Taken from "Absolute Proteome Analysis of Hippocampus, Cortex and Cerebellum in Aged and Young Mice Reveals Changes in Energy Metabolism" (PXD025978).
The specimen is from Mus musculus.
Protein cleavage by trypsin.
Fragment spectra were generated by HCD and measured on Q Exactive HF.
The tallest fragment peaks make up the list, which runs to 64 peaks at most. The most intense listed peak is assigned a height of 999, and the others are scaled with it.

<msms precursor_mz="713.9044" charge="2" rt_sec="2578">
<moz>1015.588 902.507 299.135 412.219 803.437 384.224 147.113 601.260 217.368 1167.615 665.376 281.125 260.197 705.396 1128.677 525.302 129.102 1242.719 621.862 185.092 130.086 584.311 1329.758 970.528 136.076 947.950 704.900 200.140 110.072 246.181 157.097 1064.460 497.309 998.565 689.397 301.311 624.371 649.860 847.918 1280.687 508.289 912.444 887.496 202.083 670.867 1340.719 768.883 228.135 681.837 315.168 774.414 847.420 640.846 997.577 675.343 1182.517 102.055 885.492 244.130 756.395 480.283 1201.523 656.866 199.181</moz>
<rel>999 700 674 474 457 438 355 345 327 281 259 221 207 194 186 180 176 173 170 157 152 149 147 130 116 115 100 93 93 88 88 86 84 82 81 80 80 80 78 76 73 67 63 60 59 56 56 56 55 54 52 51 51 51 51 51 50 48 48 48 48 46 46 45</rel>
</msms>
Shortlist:
* PSNILVNSRGEIK | 0.99
Formula: C61H107N19O20
Monoisotopic mass: 1425.7940 Da
Precursor mass error: +0.2 ppm
Intensity explained: 76%
Bonds covered: 9 of 12
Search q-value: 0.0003
Neutral mass: 1425.794 Da
Fragment matches: immonium E 102.055, y(1)-H2O 129.102, y(1)-NH3 130.086, y(1) 147.113, a(2) 157.097, b(2) 185.092, int. NI-CO 200.140, int. SN 202.083, int. NI 228.135, y(2) 260.197, b(3)-H2O 281.125, b(3) 299.135, int. SNI 315.168, a(4) 384.224, b(4) 412.219, a(5) 497.309, b(5) 525.302, b(11)^2 584.311, y(11)^2 621.862, b(6) 624.371, b(12)^2 640.846, y(12)-NH3^2 656.866, y(12)^2 665.376, y(6) 689.397, prec-H2O^2 704.900, prec-NH3^2 705.396, y(7) 803.437, y(8) 902.507, y(9)-H2O 997.577, y(9)-NH3 998.565, y(9) 1015.588, y(10) 1128.677, b(11) 1167.615, y(11) 1242.719, b(12) 1280.687, y(12) 1329.758